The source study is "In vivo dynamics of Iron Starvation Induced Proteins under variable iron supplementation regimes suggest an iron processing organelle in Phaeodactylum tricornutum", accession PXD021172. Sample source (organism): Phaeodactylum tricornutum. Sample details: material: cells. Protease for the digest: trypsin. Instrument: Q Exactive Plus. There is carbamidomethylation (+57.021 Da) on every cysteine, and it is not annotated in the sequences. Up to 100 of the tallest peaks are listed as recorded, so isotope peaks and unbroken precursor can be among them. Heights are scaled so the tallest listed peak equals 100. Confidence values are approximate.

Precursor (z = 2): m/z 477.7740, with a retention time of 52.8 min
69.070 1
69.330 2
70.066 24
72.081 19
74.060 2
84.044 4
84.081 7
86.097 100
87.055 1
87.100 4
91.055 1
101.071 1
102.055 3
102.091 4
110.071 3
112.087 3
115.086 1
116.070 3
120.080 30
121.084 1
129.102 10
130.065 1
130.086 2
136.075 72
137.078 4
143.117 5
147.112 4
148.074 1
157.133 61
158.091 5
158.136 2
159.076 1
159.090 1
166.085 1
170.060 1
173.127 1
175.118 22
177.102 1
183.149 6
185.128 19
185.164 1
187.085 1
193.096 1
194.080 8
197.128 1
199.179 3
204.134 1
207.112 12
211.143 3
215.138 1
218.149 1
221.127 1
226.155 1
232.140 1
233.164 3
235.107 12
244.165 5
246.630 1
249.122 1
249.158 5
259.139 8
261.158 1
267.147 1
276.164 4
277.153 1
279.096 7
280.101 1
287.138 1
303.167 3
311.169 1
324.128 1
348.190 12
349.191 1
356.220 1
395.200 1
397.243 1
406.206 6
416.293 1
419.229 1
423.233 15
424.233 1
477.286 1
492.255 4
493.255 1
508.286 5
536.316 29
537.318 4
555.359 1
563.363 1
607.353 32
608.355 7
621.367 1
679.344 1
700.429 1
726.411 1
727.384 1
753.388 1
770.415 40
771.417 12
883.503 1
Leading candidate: ALYALFTR 0.99
Mods: none
Calculated monoisotopic mass: 953.5335 Da
Cleavages seen: 7 of 7
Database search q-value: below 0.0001
Source protein: RRM domain-containing protein (PTTT1_LOCUS7161, A0A8J9X1Q4)
Measured neutral mass: 953.533 Da
Residues whose order the peaks leave open: none
Labelled peaks: 175.118 (y1); 276.164 (y2); 423.233 (y3); 536.316 (y4); 607.353 (y5); 770.415 (y6); 883.503 (y7); 185.128 (b2); 348.190 (b3); 419.229 (b4); 158.091 (y1-NH3); 259.139 (y2-NH3); 406.206 (y3-NH3); 753.388 (y6-NH3); 157.133 (a2); 207.112 (int YA-CO); 221.127 (int FT-CO); 233.164 (int LF-CO); 235.107 (int YA); 249.122 (int FT); 249.158 (int LY-CO); 261.158 (int LF); 277.153 (int LY); 74.060 (imm(T)); 86.097 (imm(L/I)); 112.087 (imm(R-NH3)); 120.080 (imm(F)); 136.075 (imm(Y)); 87.100 (imm(L/I) isotope); 121.084 (imm(F) isotope); 137.078 (imm(Y) isotope); 158.136 (a2 isotope); 349.191 (b3 isotope); 424.233 (y3 isotope); 537.318 (y4 isotope); 608.355 (y5 isotope); 771.417 (y6 isotope)